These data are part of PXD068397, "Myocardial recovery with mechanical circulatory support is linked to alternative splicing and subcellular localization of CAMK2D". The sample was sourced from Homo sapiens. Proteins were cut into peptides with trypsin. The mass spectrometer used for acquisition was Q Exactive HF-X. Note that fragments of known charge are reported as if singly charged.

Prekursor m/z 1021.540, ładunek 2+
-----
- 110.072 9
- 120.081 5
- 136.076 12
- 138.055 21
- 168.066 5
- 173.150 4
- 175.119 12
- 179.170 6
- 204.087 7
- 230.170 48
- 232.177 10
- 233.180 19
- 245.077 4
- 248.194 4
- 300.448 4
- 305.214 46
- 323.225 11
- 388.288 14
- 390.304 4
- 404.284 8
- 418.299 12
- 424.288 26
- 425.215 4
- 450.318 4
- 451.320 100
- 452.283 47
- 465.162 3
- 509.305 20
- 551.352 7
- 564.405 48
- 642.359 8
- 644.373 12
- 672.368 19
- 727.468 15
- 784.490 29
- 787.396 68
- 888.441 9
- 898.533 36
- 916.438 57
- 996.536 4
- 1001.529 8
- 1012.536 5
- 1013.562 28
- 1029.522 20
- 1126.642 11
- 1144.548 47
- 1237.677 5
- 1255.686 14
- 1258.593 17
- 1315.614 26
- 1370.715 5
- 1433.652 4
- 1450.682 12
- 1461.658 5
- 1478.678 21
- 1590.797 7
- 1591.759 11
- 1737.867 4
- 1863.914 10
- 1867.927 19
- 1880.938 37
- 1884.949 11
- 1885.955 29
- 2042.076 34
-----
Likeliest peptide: (+304.21)-FGYDEIDNGYLK(+304.21)
Certainty: almost certain, 99%
Mods: a TMTpro tag on the N-terminus and a TMTpro tag on K12
Elemental formula: C82[13C]14H142N16[15N]4O28
Explained intensity: 72%
Backbone bonds with an ion: 11 of 11
Protein match: Peroxisomal acyl-coenzyme A oxidase 1 (ACOX1, Q15067)
Location: 230-241
Protein's organism: Homo sapiens
Observed mass: 2041.065 Da
Order taken from the database: none
Identified fragments: 451.320 (y1); 564.405 (y2); 727.468 (y3); 784.490 (y4); 898.533 (y5); 1013.562 (y6); 1126.642 (y7); 1255.686 (y8); 1370.715 (y9); 1590.797 (y11); 452.283 (b1); 509.305 (b2); 672.368 (b3); 787.396 (b4); 916.438 (b5); 1029.522 (b6); 1144.548 (b7); 1258.593 (b8); 1315.614 (b9); 1478.678 (b10); 1591.759 (b11); 996.536 (y6-NH3); 1237.677 (y8-H2O); 1461.658 (b10-NH3); 424.288 (a1); 644.373 (a3); 888.441 (a5); 1001.529 (a6); 1450.682 (a10); 1012.536 (precursor-H2O(2+)); 2042.076 (precursor); 245.077 (int DE); 465.162 (int GYDE); 120.081 (imm F); 136.076 (imm Y); 305.214 (intact tag)